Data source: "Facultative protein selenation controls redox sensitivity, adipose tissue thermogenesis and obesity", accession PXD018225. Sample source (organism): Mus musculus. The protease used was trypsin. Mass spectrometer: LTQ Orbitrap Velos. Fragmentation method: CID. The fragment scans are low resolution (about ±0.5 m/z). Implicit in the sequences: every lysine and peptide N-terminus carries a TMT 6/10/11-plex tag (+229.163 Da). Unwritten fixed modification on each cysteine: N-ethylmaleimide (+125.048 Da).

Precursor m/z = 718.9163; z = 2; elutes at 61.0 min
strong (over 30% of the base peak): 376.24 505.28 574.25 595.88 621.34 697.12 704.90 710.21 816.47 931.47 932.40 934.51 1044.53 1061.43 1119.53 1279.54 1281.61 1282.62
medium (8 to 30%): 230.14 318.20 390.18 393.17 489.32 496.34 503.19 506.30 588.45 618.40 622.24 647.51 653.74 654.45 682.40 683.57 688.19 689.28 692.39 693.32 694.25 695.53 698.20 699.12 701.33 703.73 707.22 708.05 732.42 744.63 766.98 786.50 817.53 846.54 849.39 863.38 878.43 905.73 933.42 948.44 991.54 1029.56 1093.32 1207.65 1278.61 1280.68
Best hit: YLDCVIK
Chance of being right: 99%
Other possibilities: none in contention
Mods: only the fixed ones | Formula: C61[13C]8H111N11[15N]2O17S | Intensity explained: 39% | Bond coverage: 6 of 6 | Neutral mass: 1435.818 Da | Residues whose order the peaks leave open: none
Explained peaks: 376.24 (y_1), 393.17 (b_1), 489.32 (y_2), 506.30 (b_2), 588.45 (y_3), 621.34 (b_3), 622.24 (b_3 13C), 710.21 (p-H2O 2+), 816.47 (y_4), 817.53 (y_4 13C), 849.39 (b_4), 931.47 (y_5), 948.44 (b_5), 1044.53 (y_6), 1061.43 (b_6)